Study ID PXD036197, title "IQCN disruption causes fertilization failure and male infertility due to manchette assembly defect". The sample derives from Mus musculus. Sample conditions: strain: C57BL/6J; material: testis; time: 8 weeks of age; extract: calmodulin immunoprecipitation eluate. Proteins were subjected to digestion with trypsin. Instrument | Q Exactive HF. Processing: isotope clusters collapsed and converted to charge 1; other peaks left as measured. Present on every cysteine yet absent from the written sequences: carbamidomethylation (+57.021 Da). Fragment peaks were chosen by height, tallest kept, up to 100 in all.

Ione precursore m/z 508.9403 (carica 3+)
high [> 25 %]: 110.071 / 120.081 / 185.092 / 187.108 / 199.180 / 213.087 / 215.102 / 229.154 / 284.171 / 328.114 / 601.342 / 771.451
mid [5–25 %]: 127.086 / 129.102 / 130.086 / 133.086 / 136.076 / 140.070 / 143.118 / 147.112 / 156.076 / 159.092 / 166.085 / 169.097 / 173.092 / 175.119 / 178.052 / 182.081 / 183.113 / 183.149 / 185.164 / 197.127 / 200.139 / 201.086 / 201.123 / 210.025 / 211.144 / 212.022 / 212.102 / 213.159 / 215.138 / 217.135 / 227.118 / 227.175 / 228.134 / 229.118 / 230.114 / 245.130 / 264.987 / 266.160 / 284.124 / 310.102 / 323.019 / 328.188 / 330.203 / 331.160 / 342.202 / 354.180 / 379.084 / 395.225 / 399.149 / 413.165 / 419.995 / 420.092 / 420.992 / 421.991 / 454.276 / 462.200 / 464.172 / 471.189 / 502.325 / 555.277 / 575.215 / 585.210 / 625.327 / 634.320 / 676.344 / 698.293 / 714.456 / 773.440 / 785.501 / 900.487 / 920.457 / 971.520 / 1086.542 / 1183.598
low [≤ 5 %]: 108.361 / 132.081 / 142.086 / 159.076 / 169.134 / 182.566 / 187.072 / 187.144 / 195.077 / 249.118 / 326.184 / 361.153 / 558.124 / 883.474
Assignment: ILDPDAEGLFGLHK, 99%
Molecular formula: C70H109N17O21 | Calculated mass: 1523.7984 Da | Mass error: +0.4 ppm | Matched intensity: 38% | Taxon: Mus musculus | Neutral mass: 1523.799 Da
Fragment assignments:
mz,ion
199.180,a2
120.081,immonium F
110.071,immonium H
284.171,y2
328.114,int DPD
771.451,y7
601.342,y5
971.520,y9
1183.598,y11
227.175,b2
284.124,int PDA
900.487,y8
266.160,y2-18
147.112,y1
454.276,y4
129.102,y1-18
399.149,int DPDA
1086.542,y10
342.202,b3
413.165,int PDAE
130.086,y1-17
625.327,b6
883.474,y8-17